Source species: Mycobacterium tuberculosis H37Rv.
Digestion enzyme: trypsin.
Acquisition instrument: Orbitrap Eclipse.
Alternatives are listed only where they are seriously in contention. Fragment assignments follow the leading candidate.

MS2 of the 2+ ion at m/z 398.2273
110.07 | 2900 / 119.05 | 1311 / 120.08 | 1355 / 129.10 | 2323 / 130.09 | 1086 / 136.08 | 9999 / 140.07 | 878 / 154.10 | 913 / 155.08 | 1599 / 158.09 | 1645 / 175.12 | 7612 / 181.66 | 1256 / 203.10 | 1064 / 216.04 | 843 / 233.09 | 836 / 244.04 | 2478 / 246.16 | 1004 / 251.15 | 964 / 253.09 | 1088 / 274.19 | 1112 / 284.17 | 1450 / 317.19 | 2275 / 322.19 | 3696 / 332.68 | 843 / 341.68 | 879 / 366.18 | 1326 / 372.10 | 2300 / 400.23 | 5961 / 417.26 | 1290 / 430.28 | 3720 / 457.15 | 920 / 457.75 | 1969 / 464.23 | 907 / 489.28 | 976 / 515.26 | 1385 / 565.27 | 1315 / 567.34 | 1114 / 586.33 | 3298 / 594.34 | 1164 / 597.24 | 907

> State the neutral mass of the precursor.
It comes to 794.440 Da, via (m/z − 1.00728) × 2.

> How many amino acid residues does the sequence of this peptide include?
It has 7 residues.

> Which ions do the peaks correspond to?
110.07 imm H
158.09 y1-NH3
175.12 y1
246.16 y2
284.17 y5++
317.19 y3
322.19 internal-HLA
332.68 y6-H2O++
341.68 y6++
366.18 b3
430.28 y4
567.34 y5

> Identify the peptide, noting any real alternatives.
LDHLAAR
How sure: very high

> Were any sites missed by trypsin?
No.